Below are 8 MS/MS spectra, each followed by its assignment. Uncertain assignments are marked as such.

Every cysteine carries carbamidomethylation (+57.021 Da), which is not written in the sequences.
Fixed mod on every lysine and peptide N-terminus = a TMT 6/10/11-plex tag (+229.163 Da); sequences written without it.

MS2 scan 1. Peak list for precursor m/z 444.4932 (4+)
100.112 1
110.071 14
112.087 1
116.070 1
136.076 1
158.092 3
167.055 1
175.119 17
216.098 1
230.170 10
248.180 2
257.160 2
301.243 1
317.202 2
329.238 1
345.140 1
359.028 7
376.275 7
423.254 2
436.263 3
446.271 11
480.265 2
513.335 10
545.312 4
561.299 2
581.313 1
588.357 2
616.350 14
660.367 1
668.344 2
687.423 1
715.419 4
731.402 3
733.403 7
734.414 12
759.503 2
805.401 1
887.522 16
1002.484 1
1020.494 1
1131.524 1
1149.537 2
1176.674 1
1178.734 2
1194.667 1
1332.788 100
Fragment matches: 376.275: y1 +K, 513.335: y2 +H, 317.202: b1 +S, 480.265: b2 +Y, 581.313: b3 +T, 668.344: b4 +S, 805.401: b5 +H, 1020.494: b7 +TN, 1149.537: b8 +E, 1002.484: b7-H2O, 1131.524: b8-H2O, 110.071: imm. H, 136.076: imm. Y, 230.170: intact tag
Matches:
1) SYTSHTNEIHK - 99%
Calculated monoisotopic mass: 1773.9415 Da
Matched intensity: 20%
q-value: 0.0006

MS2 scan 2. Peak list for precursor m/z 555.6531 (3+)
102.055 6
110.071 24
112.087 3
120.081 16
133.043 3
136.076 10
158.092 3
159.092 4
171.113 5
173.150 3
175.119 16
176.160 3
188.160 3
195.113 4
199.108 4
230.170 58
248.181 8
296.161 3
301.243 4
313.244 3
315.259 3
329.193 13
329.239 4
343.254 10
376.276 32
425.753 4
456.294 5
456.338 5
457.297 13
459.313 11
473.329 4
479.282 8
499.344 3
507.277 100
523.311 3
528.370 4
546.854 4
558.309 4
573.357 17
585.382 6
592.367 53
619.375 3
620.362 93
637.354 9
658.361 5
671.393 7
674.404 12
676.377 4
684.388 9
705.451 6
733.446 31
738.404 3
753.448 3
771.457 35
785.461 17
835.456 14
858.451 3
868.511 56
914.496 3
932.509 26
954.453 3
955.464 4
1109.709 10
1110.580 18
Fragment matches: 376.276: y1 +K, 523.311: y2 +M[Oxidation], 637.354: y3 +N, 738.404: y4 +T, 835.456: y5 +P, 932.509: y6 +P, 507.277: b2 +YN, 620.362: b3 +I, 733.446: b4 +L, 459.313: y2-CH4SO, 573.357: y3-CH4SO, 674.404: y4-CH4SO, 771.457: y5-CH4SO, 868.511: y6-CH4SO, 914.496: y6-H2O, 479.282: a2, 592.367: a3, 705.451: a4, 171.113: internal PT-CO, 195.113: internal PP, 199.108: internal PT, 296.161: internal PPT, 136.076: imm. Y, 230.170: intact tag
Matches:
1) YNILPPTNM[Oxidation]K - 99%
Calculated monoisotopic mass: 1663.9373 Da
Matched intensity: 69%
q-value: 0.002

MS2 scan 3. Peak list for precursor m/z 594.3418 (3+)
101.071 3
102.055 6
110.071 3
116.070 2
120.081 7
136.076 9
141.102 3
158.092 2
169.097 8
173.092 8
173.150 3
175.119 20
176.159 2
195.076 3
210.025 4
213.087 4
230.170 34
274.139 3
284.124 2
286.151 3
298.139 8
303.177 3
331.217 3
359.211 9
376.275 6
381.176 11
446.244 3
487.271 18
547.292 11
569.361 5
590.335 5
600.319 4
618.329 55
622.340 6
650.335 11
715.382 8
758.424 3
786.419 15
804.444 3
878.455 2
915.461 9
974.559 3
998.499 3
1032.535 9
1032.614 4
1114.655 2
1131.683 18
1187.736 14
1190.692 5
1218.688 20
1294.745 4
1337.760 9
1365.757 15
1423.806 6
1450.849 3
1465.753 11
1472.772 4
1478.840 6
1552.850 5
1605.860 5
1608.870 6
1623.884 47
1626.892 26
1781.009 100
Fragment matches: 175.119: y1 +R, 303.177: y2 +Q, 1131.683: y7, 1294.745: y8 +Y, 359.211: b1 +E, 487.271: b2 +Q, 650.335: b3 +Y, 1218.688: b6 +PNK, 1365.757: b7 +F, 1478.840: b8 +I, 158.092: y1-NH3, 286.151: y2-NH3, 1114.655: y7-NH3, 331.217: a1, 622.340: a3, 1190.692: a6, 1337.760: a7, 1450.849: a8, 1781.009: p, 569.361: internal PNK, 101.071: imm. Q, 102.055: imm. E, 120.081: imm. F, 136.076: imm. Y, 230.170: intact tag
Matches:
1) EQYPNKFIQR - 99%
Calculated monoisotopic mass: 1780.0037 Da
Matched intensity: 49%
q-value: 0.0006

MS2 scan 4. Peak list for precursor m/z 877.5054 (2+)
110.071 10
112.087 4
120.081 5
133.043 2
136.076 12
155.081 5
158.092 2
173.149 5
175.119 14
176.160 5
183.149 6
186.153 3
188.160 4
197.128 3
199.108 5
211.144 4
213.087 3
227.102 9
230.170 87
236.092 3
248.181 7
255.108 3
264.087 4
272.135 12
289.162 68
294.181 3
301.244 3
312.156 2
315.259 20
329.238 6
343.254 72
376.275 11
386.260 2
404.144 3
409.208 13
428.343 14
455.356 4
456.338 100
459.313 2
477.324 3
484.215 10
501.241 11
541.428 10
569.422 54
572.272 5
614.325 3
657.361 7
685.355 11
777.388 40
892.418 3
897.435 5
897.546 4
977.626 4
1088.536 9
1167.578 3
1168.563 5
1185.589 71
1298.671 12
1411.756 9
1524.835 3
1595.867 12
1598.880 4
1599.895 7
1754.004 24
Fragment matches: 175.119: y1 +R, 289.162: y2 +N, 501.241: y4 +PD, 614.325: y5 +L, 777.388: y6 +Y, 892.418: y7 +D, 1088.536: y9 +PV, 1185.589: y10 +P, 1298.671: y11 +I, 1411.756: y12 +I, 343.254: b1 +L, 456.338: b2 +I, 569.422: b3 +I, 977.626: b7, 158.092: y1-NH3, 272.135: y2-NH3, 484.215: y4-NH3, 1167.578: y10-H2O, 1168.563: y10-NH3, 315.259: a1, 428.343: a2, 541.428: a3, 1754.004: p, 183.149: internal IP-CO, 197.128: internal PV, 211.144: internal IP, 213.087: internal PD, 294.181: internal PPV, 312.156: internal PVD, 409.208: internal PPVD, 572.272: internal PPVDY, 685.355: internal PPVDYL, 112.087: imm. R-NH3, 136.076: imm. Y, 230.170: intact tag
Matches:
1) LIIPPVDYLPDNR - 99%
Calculated monoisotopic mass: 1752.9977 Da
Matched intensity: 83%
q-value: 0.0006

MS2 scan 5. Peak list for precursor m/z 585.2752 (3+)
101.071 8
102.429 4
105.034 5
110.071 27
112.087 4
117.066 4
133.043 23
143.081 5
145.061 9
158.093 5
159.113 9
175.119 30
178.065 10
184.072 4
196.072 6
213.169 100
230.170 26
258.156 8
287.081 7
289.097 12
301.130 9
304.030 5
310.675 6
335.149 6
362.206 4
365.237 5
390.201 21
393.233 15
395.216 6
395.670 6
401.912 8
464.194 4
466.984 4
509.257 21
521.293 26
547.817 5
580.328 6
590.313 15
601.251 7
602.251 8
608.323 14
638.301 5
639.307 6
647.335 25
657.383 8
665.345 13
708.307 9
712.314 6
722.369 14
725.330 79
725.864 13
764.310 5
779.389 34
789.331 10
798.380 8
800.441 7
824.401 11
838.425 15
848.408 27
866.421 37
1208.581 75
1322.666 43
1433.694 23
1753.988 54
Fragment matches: 175.119: y1 +R, 789.331: y6, 393.233: b1 +Y, 521.293: b2 +Q, 608.323: b3 +S, 665.345: b4 +G, 722.369: b5 +G, 779.389: b6 +G, 866.421: b7 +S, 158.093: y1-NH3, 258.156: y2-CH4SO, 395.216: y3-CH4SO, 509.257: y4-CH4SO, 638.301: y5-CH4SO, 725.330: y6-CH4SO, 824.401: y7-CH4SO, 590.313: b3-H2O, 647.335: b4-H2O, 848.408: b7-H2O, 365.237: a1, 580.328: a3, 838.425: a7, 101.071: imm. Q, 110.071: imm. H, 112.087: imm. R-NH3, 230.170: intact tag
Matches:
1) YQSGGGSVSENHM[Oxidation]R - 99%
Calculated monoisotopic mass: 1752.8052 Da
Matched intensity: 47%
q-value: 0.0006

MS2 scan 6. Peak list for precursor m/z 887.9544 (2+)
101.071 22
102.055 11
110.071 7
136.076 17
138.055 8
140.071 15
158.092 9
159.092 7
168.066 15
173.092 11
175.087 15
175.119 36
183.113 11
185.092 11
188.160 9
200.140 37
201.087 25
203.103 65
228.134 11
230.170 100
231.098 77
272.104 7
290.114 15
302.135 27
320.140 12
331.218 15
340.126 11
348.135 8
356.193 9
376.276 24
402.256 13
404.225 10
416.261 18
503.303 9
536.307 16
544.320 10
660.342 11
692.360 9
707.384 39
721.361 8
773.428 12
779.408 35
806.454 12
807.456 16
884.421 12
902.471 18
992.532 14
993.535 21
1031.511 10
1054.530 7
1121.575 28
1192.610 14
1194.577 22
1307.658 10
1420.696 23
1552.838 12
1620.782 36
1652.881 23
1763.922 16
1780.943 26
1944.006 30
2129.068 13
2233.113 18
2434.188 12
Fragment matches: 376.276: y1 +K, 536.307: y2 +C, 779.408: y4 +GW, 331.218: b1 +T, 402.256: b2 +A, 503.303: b3 +T, 136.076: imm. Y, 159.092: imm. W, 230.170: intact tag
Matches:
1) TATGCYIGWCK - 90%
Calculated monoisotopic mass: 1773.8948 Da
Matched intensity: 19%
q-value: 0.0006

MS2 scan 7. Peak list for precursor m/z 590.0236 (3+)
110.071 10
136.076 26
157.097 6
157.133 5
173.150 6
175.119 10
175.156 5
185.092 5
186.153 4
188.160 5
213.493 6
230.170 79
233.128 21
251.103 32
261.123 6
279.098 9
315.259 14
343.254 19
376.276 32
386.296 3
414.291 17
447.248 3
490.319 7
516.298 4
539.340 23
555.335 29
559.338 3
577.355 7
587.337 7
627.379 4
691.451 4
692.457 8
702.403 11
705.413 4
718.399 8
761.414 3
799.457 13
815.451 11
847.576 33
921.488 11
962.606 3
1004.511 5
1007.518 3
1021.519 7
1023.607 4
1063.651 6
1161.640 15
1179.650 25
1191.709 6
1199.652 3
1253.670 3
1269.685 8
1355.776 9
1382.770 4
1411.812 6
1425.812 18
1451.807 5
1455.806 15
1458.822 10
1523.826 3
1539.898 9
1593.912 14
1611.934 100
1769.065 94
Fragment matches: 376.276: y1 +K, 847.576: y3 +NK, 962.606: y4 +D, 1063.651: y5 +T, 1191.709: y6 +Q, 1425.812: y8 +AY, 343.254: b1 +L, 414.291: b2 +A, 577.355: b3 +Y, 705.413: b4 +Q, 921.488: b6 +TD, 559.338: b3-H2O, 315.259: a1, 386.296: a2, 587.337: internal DNK, 136.076: imm. Y, 230.170: intact tag
Matches:
1) LAYQTDNKK - 99%
Calculated monoisotopic mass: 1767.0499 Da
Matched intensity: 33%
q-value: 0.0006

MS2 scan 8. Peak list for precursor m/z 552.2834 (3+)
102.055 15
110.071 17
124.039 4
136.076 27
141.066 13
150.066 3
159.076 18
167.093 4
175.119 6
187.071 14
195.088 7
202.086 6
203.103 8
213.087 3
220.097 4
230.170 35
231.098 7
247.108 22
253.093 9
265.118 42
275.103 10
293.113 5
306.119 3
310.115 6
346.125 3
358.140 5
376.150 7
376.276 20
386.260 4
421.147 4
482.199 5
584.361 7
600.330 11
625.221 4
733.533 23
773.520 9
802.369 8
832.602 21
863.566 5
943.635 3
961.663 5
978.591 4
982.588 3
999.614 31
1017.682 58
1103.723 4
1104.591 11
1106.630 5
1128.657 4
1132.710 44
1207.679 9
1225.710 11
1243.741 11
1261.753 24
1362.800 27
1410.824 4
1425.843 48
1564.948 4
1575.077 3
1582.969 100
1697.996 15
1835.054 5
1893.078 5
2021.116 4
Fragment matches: 175.119: y1 +R, 802.369: y7, 600.330: b4, 102.055: imm. E, 230.170: intact tag
Matches:
1) GQQGVGPPTDNEAR - 60%
2) another sequence or form - 40%

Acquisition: Organism: Homo sapiens. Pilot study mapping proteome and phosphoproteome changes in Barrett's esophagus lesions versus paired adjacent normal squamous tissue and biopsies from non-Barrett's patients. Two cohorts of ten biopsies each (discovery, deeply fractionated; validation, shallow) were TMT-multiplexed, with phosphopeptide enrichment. Cleaved with trypsin. The instrument was Q Exactive HF-X. These are deconvoluted peaks, so an ion of higher charge, the precursor included, can appear at its 1+ m/z.